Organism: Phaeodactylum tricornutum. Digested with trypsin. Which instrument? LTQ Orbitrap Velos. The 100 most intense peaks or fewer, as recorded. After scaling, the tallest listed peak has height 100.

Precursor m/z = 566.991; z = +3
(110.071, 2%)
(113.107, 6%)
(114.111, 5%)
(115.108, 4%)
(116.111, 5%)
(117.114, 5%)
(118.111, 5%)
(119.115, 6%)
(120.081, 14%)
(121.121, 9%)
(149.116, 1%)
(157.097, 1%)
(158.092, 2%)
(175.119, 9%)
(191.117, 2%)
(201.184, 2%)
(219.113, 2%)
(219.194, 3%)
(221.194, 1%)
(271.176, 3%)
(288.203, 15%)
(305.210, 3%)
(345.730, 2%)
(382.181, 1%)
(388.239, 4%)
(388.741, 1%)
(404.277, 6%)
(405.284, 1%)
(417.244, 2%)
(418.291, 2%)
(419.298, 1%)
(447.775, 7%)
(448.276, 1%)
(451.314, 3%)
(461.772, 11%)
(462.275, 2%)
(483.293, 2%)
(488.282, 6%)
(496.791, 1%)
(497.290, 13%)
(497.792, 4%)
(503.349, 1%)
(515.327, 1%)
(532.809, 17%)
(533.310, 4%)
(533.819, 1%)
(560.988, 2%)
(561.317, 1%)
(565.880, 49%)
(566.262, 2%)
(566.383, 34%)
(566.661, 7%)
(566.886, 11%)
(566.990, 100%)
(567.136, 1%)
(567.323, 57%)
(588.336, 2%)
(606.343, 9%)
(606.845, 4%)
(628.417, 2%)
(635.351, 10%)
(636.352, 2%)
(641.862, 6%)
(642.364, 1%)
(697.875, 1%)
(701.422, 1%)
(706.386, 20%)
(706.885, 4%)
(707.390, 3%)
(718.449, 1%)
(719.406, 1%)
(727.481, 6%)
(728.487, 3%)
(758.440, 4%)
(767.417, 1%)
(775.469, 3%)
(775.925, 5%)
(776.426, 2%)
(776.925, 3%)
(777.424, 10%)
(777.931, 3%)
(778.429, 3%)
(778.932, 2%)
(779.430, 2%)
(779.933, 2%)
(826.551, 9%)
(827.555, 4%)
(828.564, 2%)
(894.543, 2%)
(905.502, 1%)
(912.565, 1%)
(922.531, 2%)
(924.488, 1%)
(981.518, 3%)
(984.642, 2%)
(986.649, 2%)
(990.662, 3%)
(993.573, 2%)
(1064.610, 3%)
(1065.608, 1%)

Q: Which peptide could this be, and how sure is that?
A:
  (+304.21)-RSGLGFAAFAELR (confidence 0.99)

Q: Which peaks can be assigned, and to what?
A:
175.119	y1
288.203	y2
417.244	y3
488.282	y4
635.351	y5
706.386	y6
777.424	y7
924.488	y8
981.518	y9
718.449	b4
775.469	b5
388.239	b5++
922.531	b6
461.772	b6++
993.573	b7
497.290	b7++
1064.610	b8
532.809	b8++
606.343	b9++
641.862	b10++
158.092	y1-NH3
271.176	y2-NH3
588.336	b3-NH3
701.422	b4-NH3
758.440	b5-NH3
905.502	b6-NH3
697.875	b11-NH3++
894.543	a6
560.988	p-H2O+++
566.990	p+++
191.117	internal FA-CO
219.113	internal FA
305.210	tag ion
113.107	reporter ion
114.111	reporter ion
115.108	reporter ion
116.111	reporter ion
117.114	reporter ion
118.111	reporter ion
119.115	reporter ion
121.121	reporter ion
388.741	b5++ M+1
462.275	b6++ M+1
497.792	b7++ M+1
533.310	b8++ M+1
561.317	p-H2O+++ M+1
567.323	p+++ M+1
606.845	b9++ M+1
636.352	y5 M+1
642.364	b10++ M+1
707.390	y6 M+1
778.429	y7 M+1
779.430	y7 M+2
1065.608	b8 M+1

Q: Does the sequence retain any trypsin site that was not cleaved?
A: Yes; the enzyme missed 1, after R1.

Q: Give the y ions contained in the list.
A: y1, y2, y3, y4, y5, y6, y7, y8 and y9.

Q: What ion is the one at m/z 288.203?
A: m/z 288.203 is due to y2, that is, the last 2 residues (LR), charge 1+.

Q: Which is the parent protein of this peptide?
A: 3-isopropylmalate dehydratase (PTTT1_LOCUS3400, A0A8J9RZE3), residues 239 to 251.